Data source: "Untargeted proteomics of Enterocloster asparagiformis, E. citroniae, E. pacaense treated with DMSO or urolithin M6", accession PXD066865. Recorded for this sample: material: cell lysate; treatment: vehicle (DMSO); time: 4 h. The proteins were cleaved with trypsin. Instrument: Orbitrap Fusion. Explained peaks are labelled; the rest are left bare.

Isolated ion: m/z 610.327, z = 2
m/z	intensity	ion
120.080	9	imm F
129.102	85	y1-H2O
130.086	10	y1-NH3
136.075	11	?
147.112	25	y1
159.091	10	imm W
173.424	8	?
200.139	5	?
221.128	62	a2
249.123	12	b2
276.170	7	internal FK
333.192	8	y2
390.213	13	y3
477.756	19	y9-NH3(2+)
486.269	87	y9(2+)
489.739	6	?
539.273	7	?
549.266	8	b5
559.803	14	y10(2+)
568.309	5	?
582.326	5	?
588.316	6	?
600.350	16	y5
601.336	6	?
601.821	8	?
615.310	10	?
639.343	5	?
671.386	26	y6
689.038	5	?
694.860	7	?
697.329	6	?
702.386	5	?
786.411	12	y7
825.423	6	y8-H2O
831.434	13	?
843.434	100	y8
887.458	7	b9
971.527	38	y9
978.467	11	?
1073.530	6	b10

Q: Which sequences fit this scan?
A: TFKGDAPLGWK
Confidence in the match: almost certain
Also possible: none

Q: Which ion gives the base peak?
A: Assignment for m/z 843.434: y8, i.e. the last 8 residues (GDAPLGWK), charge 1+.

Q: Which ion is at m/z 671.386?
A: The peak at m/z 671.386 is y6: the last 6 residues (APLGWK), charge 1+.

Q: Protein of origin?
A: Rubrerythrin (ABID13_001890, A0A3E2VDS5, Enterocloster citroniae), residues 135 to 145 (shared; other genes: 1).